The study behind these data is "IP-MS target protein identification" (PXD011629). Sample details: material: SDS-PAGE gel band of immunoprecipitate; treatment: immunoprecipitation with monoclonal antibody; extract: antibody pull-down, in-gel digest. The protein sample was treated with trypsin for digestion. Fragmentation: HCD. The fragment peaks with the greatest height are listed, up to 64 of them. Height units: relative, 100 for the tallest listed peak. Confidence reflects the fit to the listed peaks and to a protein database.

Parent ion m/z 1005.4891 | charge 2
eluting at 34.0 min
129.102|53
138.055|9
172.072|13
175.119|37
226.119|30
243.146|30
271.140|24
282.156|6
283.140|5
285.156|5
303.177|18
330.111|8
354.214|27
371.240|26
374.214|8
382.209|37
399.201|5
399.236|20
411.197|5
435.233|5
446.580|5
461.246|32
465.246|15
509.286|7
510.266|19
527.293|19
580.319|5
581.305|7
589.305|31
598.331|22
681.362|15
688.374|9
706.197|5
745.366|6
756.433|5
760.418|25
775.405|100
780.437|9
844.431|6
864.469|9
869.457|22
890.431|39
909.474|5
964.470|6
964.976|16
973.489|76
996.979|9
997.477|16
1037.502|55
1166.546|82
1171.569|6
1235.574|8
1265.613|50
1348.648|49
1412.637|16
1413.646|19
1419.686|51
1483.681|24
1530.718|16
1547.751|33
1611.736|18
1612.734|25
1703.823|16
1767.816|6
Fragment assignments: y_1 +R = 175.119, y_2 +Q = 303.177, y_3 +A = 374.214, y_4 +S = 461.246, y_5 +Q = 589.305, y_6 +V = 688.374, y_7 +S = 775.405, y_8 +D = 890.431, y_9 +F = 1037.502, y_10 +E = 1166.546, y_11 +V = 1265.613, y_12 +M[Oxidation] = 1412.637, y_13 +A = 1483.681, y_14 +Q = 1611.736, y_16 +GV = 1767.816, b_2 +KN = 243.146, b_4 +GV = 399.236, b_5 +Q = 527.293, b_6 +A = 598.331, b_7 +M[Oxidation] = 745.366, b_8 +V = 844.431, b_11 +EFD = 1235.574, y_12-CH4SO = 1348.648, y_13-CH4SO = 1419.686, y_14-CH4SO = 1547.751, y_16-CH4SO = 1703.823, b_2-NH3 = 226.119, b_3-H2O = 282.156, b_3-NH3 = 283.140, b_4-NH3 = 382.209, b_5-H2O = 509.286, b_5-NH3 = 510.266, b_6-H2O = 580.319, b_6-NH3 = 581.305, b_8-CH4SO = 780.437, b_9-CH4SO = 909.474, b_11-CH4SO = 1171.569, a_4 = 371.240, parent-CH4SO++ = 973.489, parent-NH3++ = 996.979, int(NG) = 172.072, int(NGV) = 271.140, int(GVQ) = 285.156, int(NGVQ) = 399.201, parent-NH3++ iso1 = 997.477, y_12 iso1 = 1413.646, y_14 iso1 = 1612.734
Putative IDs: {"KNGVQAM[Oxidation]VEFDSVQSAQR": 0.99}
Modifications: oxidation on M7; Elemental formula: C83H136N26O30S; Precursor error: +0.0 ppm; Matched intensity: 82%; Cleavages seen: 15 of 17; Stretches of unproven order: K1-N2, G3-V4